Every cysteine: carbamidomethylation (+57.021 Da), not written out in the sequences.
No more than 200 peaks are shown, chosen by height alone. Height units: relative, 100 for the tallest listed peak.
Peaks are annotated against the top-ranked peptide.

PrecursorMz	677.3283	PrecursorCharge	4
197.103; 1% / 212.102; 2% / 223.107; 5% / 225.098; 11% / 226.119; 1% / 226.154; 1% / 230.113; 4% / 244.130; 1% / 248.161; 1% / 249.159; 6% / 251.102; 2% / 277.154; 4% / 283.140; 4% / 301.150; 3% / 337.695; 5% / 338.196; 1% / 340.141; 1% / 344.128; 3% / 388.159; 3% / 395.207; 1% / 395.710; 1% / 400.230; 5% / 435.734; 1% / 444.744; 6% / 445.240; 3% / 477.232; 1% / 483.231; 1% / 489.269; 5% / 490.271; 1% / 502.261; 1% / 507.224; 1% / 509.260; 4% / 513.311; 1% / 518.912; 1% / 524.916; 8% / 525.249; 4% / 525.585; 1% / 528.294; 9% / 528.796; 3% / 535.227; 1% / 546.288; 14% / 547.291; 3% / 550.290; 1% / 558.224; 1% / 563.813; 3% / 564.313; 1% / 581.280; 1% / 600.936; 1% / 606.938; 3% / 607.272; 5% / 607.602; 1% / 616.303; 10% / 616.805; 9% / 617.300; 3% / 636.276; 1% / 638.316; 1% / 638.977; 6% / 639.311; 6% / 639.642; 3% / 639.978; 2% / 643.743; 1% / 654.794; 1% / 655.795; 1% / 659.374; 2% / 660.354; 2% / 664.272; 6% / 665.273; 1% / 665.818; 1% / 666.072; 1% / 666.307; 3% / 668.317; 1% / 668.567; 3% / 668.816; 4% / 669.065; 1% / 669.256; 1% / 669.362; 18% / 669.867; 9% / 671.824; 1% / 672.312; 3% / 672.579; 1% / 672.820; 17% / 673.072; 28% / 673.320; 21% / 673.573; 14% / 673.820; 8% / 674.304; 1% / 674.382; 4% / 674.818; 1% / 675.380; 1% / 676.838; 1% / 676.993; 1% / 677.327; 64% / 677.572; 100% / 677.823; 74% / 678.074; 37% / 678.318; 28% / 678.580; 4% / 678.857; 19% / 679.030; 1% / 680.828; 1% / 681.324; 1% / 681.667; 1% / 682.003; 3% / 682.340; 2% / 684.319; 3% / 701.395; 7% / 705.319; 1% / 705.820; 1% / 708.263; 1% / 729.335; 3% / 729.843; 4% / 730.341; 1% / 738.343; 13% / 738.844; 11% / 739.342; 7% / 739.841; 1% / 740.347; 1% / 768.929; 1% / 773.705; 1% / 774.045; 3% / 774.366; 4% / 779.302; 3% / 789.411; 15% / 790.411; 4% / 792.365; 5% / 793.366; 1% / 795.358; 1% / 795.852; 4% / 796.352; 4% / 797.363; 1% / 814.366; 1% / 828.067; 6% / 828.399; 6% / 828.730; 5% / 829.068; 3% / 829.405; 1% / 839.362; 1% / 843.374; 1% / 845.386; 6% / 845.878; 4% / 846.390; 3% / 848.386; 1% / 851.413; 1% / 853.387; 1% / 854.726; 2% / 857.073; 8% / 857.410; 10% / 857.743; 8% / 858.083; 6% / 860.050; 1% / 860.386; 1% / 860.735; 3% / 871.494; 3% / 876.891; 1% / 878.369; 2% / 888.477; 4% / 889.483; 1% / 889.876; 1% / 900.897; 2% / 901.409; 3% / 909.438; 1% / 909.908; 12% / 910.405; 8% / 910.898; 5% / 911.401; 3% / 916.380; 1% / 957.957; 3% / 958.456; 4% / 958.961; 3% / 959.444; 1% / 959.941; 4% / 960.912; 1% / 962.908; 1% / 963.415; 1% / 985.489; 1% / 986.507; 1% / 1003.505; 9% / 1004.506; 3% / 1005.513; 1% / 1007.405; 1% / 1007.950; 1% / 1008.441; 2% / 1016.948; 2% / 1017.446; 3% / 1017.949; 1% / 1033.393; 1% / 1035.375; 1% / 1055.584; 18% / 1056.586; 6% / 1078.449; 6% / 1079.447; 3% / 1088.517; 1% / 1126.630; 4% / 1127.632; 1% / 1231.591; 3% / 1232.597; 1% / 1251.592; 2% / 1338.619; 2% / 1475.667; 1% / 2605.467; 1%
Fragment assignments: 248.161 y2 +TK; 489.269 y5 +PGS; 546.288 y6 +G; 674.382 y7 +K; 337.695 y7^2; 789.411 y8 +D; 395.207 y8^2; 888.477 y9 +V; 444.744 y9^2; 1003.505 y10 +D; 502.261 y10^2; 680.828 y13^2 +EPM; 795.852 y15^2 +DD; 845.386 y16^2 +V; 909.438 y17^2 +K; 957.957 y18^2 +P; 638.977 y18^3; 681.667 y19^3 +K; 773.705 y21^3 +FE; 828.067 y22^3 +Y; 857.073 y23^3 +S; 225.098 b2 +HS; 388.159 b3 +Y; 535.227 b4 +F; 664.272 b5 +E; 792.365 b6 +K; 509.260 b8^2 +PK; 616.303 b10^2 +VD; 1475.667 b12 +DE; 738.343 b12^2; 524.916 b13^3 +P; 909.908 b15^2 +MD; 606.938 b15^3; 959.444 b16^2 +V; 1016.948 b17^2 +D; 435.734 y9-H2O^2; 985.489 y10-H2O; 671.824 y13-H2O^2; 672.312 y13-NH3^2; 774.366 b6-H2O; 729.335 b12-H2O^2; 843.374 b14-H2O^2; 900.897 b15-H2O^2; 1007.950 b17-H2O^2; 1008.441 b17-NH3^2; 197.103 a2; 636.276 a5; 672.820 prec-H2O^4; 673.072 prec-NH3^4; 677.327 prec^4; 212.102 int. GPG; 223.107 int. SY-CO; 226.154 int. KP; 244.130 int. DK; 251.102 int. SY; 301.150 int. DKG; 344.128 int. PMD; 558.224 int. PMDVD; 684.319 int. PKVDDE; 338.196 y7^2 isotope; 395.710 y8^2 isotope; 490.271 y5 isotope; 525.249 b13^3 isotope; 525.585 b13^3 2nd isotope; 547.291 y6 isotope; 607.272 b15^3 isotope; 607.602 b15^3 2nd isotope; 616.805 b10^2 isotope; 639.311 y18^3 isotope; 639.642 y18^3 2nd isotope; 639.978 y18^3 3rd isotope; 665.273 b5 isotope; 673.320 prec-NH3^4 isotope; 673.573 prec-NH3^4 2nd isotope; 673.820 prec-NH3^4 3rd isotope; 675.380 y7 isotope; 677.572 prec^4 isotope; 677.823 prec^4 2nd isotope; 678.074 prec^4 3rd isotope; 681.324 y13^2 isotope; 682.003 y19^3 isotope; 682.340 y19^3 2nd isotope; 729.843 b12-H2O^2 isotope; 730.341 b12-H2O^2 2nd isotope; 738.844 b12^2 isotope; 739.342 b12^2 2nd isotope; 739.841 b12^2 3rd isotope; 790.411 y8 isotope; 793.366 b6 isotope; 796.352 y15^2 isotope; 828.399 y22^3 isotope; 828.730 y22^3 2nd isotope; 829.068 y22^3 3rd isotope; 857.410 y23^3 isotope; 857.743 y23^3 2nd isotope; 858.083 y23^3 3rd isotope; 889.483 y9 isotope; 910.405 b15^2 isotope; 958.456 y18^2 isotope; 958.961 y18^2 2nd isotope; 1004.506 y10 isotope; 1005.513 y10 2nd isotope; 1017.446 b17^2 isotope; 1017.949 b17^2 2nd isotope
Peptide: HSYFEKPKVDDEPMDVDKGPGSTK - 99%
Elemental formula: C118H180N30O41S
Calculated monoisotopic mass: 2705.2643 Da
Matched intensity: 72%
Species: Homo sapiens
Order taken from the database: P20-S22, T23-K24

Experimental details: The sample comes from Homo sapiens. Experimental condition: strain: HEK293T; material: cells. Protease for the digest: trypsin. Precursors were fragmented using HCD.